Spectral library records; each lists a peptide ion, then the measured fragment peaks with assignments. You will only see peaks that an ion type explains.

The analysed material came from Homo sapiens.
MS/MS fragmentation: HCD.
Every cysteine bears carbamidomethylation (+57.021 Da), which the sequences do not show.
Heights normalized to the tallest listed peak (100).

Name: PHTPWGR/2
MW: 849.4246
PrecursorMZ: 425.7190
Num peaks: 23
110.072 17 immonium H
158.093 2 y1-NH3
159.092 2 immonium W
175.119 6 y1
207.125 9 a2
217.108 2 b2-H2O
232.141 2 y2
235.119 100 b2
239.114 12 int(HT)
256.145 2 int(PW-CO)
284.140 3 int(PW)
299.659 3 y5-H2O²⁺
336.167 5 b3
368.188 44 y6-H2O²⁺
377.193 13 y6²⁺
416.714 20 parent-H2O²⁺
497.260 2 y4-H2O
498.247 4 y4-NH3
515.273 66 y4
598.310 20 y5-H2O
616.321 59 y5
735.368 5 y6-H2O
753.379 10 y6
Match probability: 0.98

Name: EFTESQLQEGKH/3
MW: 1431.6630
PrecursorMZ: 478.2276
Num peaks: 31
110.072 19 immonium H
120.082 53 immonium F
156.078 70 y1
186.125 7 int(GK)
203.104 40 int(TE-CO)
213.088 9 int(TE-H2O)
216.099 29 int(SQ)
231.099 39 int(TE)
249.125 67 a2
259.109 24 b2-H2O
277.120 8 b2
291.139 7 y5-NH3²⁺
341.196 21 y3
356.194 11 y6²⁺
360.158 25 b3-H2O
386.194 9 y10³⁺
411.219 7 y7-H2O²⁺
411.710 10 y7-NH3²⁺
420.224 8 y7²⁺
452.228 10 y4-H2O
463.741 100 y8²⁺
470.238 36 y4
519.257 43 y9-H2O²⁺
528.262 45 y9²⁺
569.781 11 y10-H2O²⁺
578.787 70 y10²⁺
581.270 29 y5-NH3
598.298 32 y5
711.383 48 y6
839.443 7 y7
926.477 31 y8
Match probability: 0.99